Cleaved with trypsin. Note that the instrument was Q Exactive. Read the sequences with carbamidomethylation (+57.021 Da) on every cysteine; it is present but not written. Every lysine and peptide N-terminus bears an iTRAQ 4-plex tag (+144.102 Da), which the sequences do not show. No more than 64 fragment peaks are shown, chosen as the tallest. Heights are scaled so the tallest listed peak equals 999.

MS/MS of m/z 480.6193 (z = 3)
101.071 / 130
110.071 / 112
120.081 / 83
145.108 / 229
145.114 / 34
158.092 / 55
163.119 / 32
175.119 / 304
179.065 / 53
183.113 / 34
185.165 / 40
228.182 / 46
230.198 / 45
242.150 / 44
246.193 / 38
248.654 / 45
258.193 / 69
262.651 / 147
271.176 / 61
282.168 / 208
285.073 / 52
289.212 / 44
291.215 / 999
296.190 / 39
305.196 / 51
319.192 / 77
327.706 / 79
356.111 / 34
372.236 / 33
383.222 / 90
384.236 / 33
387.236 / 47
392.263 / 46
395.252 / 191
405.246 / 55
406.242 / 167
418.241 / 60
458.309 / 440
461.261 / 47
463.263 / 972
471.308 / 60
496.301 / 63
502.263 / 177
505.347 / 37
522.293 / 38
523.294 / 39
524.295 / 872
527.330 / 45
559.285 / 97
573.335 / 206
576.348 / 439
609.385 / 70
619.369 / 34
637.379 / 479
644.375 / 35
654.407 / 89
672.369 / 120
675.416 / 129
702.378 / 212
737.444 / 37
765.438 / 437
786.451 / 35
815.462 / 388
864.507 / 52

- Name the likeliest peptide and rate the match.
  * HIEIQVLGDK (secure)

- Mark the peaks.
  imm. Q 101.07
imm. H 110.07
cleaved tag 145.11
int IQ 242.15
b3++ 262.65
b1 282.17
y1 291.22
b4++ 319.19
b5++ 383.22
b2 395.25
y2 406.24
y3 463.26
a3 496.30
b3 524.30
y4 576.35
a4 609.39
b4-H2O 619.37
b4 637.38
y5 675.42
a5 737.44
b5 765.44
y6-NH3 786.45
b6 864.51

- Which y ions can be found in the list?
  y1, y2, y3, y4 and y5.

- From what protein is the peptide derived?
  Propionyl-CoA carboxylase alpha chain, mitochondrial (Pcca, Q91ZA3), residues 265 to 274.

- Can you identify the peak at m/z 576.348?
  The peak at m/z 576.348 is the ion y4, which here means the last 4 residues (LGDK), charge 1+.